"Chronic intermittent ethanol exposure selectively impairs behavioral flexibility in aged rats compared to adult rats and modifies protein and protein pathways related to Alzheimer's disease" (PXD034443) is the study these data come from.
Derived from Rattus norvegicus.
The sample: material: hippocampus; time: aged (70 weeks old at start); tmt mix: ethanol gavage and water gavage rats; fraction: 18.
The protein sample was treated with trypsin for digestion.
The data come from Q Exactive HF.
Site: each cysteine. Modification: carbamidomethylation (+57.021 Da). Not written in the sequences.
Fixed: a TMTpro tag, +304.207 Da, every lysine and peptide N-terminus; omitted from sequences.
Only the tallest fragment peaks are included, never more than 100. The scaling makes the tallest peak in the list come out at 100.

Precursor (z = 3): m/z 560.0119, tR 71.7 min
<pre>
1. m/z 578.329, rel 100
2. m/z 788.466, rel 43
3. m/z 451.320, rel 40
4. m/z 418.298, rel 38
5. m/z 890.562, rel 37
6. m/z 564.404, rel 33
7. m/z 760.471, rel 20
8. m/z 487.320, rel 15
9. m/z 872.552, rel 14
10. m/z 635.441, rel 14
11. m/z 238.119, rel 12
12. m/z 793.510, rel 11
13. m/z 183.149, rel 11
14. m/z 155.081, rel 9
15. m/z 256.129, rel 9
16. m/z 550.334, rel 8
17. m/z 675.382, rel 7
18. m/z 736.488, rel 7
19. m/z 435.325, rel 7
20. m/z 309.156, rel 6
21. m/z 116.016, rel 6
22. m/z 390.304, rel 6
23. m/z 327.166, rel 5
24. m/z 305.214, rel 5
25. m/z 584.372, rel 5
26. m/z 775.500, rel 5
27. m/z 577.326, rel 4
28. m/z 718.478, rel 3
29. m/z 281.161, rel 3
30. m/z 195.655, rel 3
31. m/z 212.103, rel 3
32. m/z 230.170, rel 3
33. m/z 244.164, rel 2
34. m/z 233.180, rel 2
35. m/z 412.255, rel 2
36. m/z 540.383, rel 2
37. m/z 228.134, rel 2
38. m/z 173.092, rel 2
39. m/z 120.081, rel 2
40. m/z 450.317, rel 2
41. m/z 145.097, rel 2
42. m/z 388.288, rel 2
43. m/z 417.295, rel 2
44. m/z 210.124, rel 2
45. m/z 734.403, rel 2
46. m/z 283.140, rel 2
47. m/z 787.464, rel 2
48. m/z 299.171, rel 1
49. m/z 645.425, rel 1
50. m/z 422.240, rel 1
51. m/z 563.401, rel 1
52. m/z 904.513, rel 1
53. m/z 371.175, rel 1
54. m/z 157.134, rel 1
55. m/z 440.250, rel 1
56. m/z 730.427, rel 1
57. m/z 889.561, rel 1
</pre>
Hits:
1) ICPLPGTALK 99%
Error: -0.3 ppm; Cleavages seen: 9 of 9; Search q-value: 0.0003; Order taken from the database: none
Matched peaks: [(578.329, "b2+"), (788.466, "b4+"), (451.320, "y1+"), (418.298, "b1+"), (890.562, "y6+"), (564.404, "y2+"), (760.471, "a4+"), (872.552, "y6-H2O+"), (635.441, "y3+"), (238.119, "int PGT-H2O"), (793.510, "y5+"), (155.081, "int PG"), (256.129, "int PGT"), (550.334, "a2+"), (675.382, "b3+"), (736.488, "y4+"), (390.304, "a1+"), (327.166, "int PGTA"), (305.214, "intact tag"), (775.500, "y5-H2O+"), (718.478, "y4-H2O+"), (173.092, "int TA"), (145.097, "int TA-CO"), (371.175, "int CPL"), (440.250, "int PGTAL")]